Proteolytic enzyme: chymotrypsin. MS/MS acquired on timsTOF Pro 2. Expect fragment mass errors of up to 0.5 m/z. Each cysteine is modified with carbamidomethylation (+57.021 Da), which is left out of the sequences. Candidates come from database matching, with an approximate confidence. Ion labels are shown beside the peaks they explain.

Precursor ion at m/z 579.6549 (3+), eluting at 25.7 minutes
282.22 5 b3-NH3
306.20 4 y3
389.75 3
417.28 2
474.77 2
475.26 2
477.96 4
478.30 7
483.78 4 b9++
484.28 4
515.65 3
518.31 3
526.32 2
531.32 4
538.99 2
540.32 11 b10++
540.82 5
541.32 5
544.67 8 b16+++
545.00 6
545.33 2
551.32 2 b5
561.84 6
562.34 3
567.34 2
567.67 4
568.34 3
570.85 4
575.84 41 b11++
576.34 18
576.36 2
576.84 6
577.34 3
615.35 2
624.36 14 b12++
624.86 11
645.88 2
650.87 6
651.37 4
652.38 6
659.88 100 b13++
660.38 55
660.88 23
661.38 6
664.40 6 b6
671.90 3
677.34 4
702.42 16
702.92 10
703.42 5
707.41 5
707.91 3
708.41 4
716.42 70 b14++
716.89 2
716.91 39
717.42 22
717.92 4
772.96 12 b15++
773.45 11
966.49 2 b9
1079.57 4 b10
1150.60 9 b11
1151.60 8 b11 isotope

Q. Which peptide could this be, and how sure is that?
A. KAVDHINSTIAPALISS, probability 0.99